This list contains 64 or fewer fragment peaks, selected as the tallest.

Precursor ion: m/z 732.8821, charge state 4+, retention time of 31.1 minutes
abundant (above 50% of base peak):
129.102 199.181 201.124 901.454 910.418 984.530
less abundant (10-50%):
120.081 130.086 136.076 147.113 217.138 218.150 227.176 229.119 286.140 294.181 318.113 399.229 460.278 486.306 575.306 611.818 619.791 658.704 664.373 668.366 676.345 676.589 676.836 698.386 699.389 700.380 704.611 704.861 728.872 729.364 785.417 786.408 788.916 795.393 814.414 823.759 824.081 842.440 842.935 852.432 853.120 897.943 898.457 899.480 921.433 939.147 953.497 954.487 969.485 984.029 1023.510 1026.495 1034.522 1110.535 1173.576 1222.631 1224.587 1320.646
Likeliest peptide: ILFDKFLKENNVDKNSIDGYDIEAK
Confidence: 99%
Elemental formula: C132H206N32O43
Intensity explained: 61%
Backbone bonds with an ion: 15 of 24
From protein: Molybdenum cofactor biosynthesis protein:MoeA N-terminal region, domain I and II:MoeA C-terminal, domain IV (MMP0545, Q6LZS8)
Protein positions: 512-536
Organism: Methanococcus maripaludis
Precursor neutral mass: 2927.499 Da
Order taken from the database: D4-L7, K8-E9, N10-D13, G19-Y20, I22-E23
Fragment annotation:
147.113: y1
218.150: y2
460.278: y4
575.306: y5
795.393: y7
910.418: y8
1023.510: y9
1110.535: y10
1224.587: y11
676.836: y12²⁺
897.943: y16²⁺
1026.495: y18²⁺
852.432: y22³⁺
901.454: y23³⁺
676.345: y23⁴⁺
939.147: y24³⁺
704.611: y24⁴⁺
227.176: b2
788.916: b13²⁺
953.497: b16²⁺
785.417: b20³⁺
823.759: b21³⁺
129.102: y1-H2O
130.086: y1-NH3
201.124: y2-NH3
199.181: a2
229.119: internal ID
286.140: internal IDG
120.081: imm(F)
136.076: imm(Y)
704.861: y24⁴⁺+i
Probable second peptide in the scan: MLGIDRGPEGFFK, charge 2, m/z 733.88; its peaks: y2 294.181, b9 969.485, b11 1173.576, y11 1222.631, b12 1320.646

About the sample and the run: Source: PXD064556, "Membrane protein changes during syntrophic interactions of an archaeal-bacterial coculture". Species listed for the study: Nitratidesulfovibrio vulgaris str. Hildenborough and Methanococcus maripaludis S2. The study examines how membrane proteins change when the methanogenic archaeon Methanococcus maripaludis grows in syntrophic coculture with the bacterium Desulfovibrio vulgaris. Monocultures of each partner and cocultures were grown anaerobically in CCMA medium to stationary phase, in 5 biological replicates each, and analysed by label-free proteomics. Recorded for this sample: treatment: monoculture; material: whole cells; medium: CCMA medium, anaerobic, 37 °C; time: stationary phase. Enzyme: trypsin. The mass spectrometer used was Orbitrap Exploris 480, with HCD as the fragmentation method.